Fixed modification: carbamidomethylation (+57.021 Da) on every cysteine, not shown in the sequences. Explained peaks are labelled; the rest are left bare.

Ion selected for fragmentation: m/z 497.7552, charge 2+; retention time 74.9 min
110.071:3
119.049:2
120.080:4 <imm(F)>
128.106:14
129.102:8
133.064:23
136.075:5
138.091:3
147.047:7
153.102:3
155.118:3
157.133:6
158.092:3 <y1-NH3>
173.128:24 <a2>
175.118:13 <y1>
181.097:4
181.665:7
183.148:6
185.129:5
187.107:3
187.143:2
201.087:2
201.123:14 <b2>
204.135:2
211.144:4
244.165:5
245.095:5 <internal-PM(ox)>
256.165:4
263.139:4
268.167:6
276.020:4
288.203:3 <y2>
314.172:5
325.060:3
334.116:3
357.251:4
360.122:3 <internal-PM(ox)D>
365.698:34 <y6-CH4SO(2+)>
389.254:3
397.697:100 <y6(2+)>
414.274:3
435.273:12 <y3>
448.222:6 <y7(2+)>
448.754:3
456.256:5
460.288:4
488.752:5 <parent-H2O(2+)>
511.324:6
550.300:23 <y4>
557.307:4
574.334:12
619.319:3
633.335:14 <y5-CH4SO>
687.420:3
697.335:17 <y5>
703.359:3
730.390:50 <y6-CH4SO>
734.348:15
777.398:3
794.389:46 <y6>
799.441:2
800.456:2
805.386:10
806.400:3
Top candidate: VTPM(ox)DFLR (0.99)
PTMs: oxidation on M4
Chemical formula: C44H71N11O13S
Backbone bonds with an ion: 7 of 7
From protein: Putative ligase Rv1013 (pks16, O05598)
Organism: Mycobacterium tuberculosis
Neutral mass: 993.496 Da
Stretches of unproven order: none
Likely interfering peptide: ARLDYDALNATLR [z=3] - y3 389.254, b4 456.256, y4 460.288, y5 574.334, b5 619.319, y6 687.420, b6 734.348, b7 805.386

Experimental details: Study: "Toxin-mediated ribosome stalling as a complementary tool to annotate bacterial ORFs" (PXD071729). The biological source of the sample is Mycobacterium tuberculosis H37Rv. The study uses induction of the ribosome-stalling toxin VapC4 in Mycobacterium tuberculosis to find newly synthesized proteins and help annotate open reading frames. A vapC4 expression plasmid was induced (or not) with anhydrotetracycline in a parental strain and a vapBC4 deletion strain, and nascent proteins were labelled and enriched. Enzyme used for proteolysis: trypsin. The instrument was Orbitrap Eclipse.